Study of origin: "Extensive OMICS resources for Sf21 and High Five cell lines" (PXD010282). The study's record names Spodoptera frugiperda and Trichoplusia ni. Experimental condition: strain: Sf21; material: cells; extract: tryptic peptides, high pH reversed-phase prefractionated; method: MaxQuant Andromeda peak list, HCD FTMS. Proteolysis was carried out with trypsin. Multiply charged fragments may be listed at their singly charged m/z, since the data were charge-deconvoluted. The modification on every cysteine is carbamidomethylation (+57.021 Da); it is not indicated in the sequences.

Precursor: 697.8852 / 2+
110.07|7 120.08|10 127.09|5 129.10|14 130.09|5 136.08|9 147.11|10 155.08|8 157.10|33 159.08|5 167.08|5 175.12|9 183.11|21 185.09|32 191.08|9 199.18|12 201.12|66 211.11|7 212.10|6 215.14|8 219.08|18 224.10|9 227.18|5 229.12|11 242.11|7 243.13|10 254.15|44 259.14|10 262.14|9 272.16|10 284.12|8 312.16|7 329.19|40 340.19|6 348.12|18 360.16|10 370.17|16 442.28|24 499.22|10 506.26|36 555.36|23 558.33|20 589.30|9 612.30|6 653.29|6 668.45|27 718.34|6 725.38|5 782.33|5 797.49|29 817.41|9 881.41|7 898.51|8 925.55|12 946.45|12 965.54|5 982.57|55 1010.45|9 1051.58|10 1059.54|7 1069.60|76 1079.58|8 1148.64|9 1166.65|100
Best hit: EVPSGQELLLGPR
Reliability: 99%
Elemental formula: C61H103N17O20
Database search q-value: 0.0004
Measured neutral mass: 1393.756 Da
Peak annotations: 175.12 -> y1; 329.19 -> y3; 442.28 -> y4; 555.36 -> y5; 668.45 -> y6; 797.49 -> y7; 925.55 -> y8; 982.57 -> y9; 1069.60 -> y10; 1166.65 -> y11; 229.12 -> b2; 312.16 -> y3-NH3; 965.54 -> y9-NH3; 1051.58 -> y10-H2O; 1148.64 -> y11-H2O; 211.11 -> b2-H2O; 201.12 -> a2; 127.09 -> internal-GP-CO; 155.08 -> internal-GP; 157.10 -> internal-PS-CO; 167.08 -> internal-PS-H2O; 185.09 -> internal-PS; 199.18 -> internal-LL-CO; 215.14 -> internal-EL-CO; 224.10 -> internal-PSG-H2O; 227.18 -> internal-LL; 242.11 -> internal-PSG; 243.13 -> internal-EL; 370.17 -> internal-PSGQ; 499.22 -> internal-PSGQE; 612.30 -> internal-PSGQEL